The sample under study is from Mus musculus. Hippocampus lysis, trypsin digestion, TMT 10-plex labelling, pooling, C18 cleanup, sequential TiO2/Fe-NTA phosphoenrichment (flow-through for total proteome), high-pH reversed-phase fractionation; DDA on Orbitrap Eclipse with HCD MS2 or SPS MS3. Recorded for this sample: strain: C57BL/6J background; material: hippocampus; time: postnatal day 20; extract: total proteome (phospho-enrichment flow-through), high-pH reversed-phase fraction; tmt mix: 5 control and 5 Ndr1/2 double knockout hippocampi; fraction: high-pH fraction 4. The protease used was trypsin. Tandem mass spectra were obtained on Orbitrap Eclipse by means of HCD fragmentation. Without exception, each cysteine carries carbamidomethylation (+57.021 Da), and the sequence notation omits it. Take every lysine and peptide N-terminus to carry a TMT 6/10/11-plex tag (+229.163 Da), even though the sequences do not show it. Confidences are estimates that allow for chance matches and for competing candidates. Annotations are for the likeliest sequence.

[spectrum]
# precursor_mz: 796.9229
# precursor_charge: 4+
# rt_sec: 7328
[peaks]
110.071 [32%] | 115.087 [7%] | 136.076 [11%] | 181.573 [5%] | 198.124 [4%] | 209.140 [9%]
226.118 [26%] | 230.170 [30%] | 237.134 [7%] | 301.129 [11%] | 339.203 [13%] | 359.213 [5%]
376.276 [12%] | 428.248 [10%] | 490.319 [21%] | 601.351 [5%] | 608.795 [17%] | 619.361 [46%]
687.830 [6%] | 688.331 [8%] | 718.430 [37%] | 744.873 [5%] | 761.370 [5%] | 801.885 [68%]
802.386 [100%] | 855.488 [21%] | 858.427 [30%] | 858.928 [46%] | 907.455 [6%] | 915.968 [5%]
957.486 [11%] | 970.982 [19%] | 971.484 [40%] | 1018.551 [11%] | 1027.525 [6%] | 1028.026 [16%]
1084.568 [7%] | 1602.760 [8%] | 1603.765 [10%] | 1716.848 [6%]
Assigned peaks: 376.276 = y1+ +K | 490.319 = y2+ +N | 619.361 = y3+ +E | 718.430 = y4+ +V | 855.488 = y5+ +H | 428.248 = y5++ | 1018.551 = y6+ +Y | 359.213 = b1+ +E | 761.370 = b4+ +CLE | 608.795 = b8++ | 687.830 = b10++ +TG | 1602.760 = b12+ +LD | 801.885 = b12++ | 858.427 = b13++ +L | 970.982 = b15++ +PQ | 1027.525 = b16++ +L | 601.351 = y3-H2O+ | 198.124 = int PQ-CO | 209.140 = int HV-CO | 226.118 = int PQ | 237.134 = int HV | 301.129 = int YH | 339.203 = int LPQ | 110.071 = imm. H | 136.076 = imm. Y | 230.170 = intact tag | 688.331 = b10++ 13C | 802.386 = b12++ 13C | 858.928 = b13++ 13C | 971.484 = b15++ 13C | 1603.765 = b12+ 13C
Peptide call: ECLERSPDTGLDLPQLLYHVENK (near certain, 99%)
Molecular formula: C134[13C]8H228N34[15N]2O44S
Error: -0.5 ppm
Intensity explained: 91%
Bonds covered: 14 of 22
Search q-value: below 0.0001